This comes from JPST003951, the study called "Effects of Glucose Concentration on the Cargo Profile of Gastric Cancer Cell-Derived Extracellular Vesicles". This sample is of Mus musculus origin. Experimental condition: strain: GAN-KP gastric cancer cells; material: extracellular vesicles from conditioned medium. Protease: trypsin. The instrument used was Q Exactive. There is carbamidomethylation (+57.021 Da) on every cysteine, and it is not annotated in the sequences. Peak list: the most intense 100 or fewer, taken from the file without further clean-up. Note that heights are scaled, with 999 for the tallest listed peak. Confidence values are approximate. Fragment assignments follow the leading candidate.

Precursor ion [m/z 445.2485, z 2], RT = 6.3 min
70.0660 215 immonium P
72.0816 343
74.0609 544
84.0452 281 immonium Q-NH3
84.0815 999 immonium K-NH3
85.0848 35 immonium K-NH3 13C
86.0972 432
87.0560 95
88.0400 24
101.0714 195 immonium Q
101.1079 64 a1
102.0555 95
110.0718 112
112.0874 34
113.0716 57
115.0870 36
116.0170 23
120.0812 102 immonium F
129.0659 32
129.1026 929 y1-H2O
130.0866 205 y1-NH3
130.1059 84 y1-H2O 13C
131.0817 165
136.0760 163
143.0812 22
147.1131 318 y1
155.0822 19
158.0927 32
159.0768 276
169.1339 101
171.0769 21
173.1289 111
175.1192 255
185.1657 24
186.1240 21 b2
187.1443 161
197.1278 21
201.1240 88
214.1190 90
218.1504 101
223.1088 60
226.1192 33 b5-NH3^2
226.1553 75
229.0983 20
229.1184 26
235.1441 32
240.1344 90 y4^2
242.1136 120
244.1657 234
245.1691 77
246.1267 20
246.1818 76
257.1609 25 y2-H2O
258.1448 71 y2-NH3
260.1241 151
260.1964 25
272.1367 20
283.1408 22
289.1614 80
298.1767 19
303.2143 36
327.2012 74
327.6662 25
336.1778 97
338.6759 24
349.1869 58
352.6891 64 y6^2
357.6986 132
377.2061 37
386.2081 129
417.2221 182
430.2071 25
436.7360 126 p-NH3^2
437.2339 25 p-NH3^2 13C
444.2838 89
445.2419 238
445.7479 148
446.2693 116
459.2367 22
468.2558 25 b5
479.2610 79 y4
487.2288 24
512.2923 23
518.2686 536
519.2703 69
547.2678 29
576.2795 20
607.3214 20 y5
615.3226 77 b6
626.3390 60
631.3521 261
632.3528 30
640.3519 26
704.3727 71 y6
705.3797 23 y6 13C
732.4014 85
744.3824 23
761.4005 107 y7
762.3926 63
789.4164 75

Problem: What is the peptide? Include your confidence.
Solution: KGPQGFQK
Posterior probability: 0.99

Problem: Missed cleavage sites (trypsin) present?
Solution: 1 skipped, after K1.

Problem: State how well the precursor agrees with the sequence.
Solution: Calculation gives m/z 445.2482, hence an error of +0.8 ppm.

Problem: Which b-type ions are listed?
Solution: b2, b5 and b6.